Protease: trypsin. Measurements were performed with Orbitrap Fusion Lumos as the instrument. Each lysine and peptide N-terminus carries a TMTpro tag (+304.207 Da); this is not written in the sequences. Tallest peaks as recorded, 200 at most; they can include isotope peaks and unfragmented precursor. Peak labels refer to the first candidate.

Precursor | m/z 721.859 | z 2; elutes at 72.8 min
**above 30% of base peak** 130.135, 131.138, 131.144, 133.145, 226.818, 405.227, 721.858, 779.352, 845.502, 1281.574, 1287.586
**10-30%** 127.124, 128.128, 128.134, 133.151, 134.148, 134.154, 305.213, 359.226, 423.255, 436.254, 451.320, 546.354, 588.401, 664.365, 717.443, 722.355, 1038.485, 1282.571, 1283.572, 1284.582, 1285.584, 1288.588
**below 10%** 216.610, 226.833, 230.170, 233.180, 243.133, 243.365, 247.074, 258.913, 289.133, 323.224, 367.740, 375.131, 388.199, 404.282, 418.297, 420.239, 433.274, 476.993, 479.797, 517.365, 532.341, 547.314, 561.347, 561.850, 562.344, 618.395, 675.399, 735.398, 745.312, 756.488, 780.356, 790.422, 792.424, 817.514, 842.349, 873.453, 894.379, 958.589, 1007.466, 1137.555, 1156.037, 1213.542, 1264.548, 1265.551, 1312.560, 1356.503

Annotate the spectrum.
y3 405.23
y7 779.35
y8 894.38
y9 1007.47
b1 436.25
b3 664.37
b4 735.40
b5 792.42
b7 1038.49
b8 1137.56
y2-NH3 289.13
y3-NH3 388.20
precursor++ 721.86
DAGM internal 375.13
intact tag 305.21
tag reporter 127.12
tag reporter 128.13
tag reporter 128.13
tag reporter 130.14
tag reporter 131.14
tag reporter 131.14
tag reporter 133.15
tag reporter 133.15
tag reporter 134.15
tag reporter 134.15
precursor++ isotope 722.36
y7 isotope 780.36

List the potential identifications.
MLDAGMN(+0.98)VMR
Posterior probability: 99%

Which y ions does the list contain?
y3, y7, y8 and y9.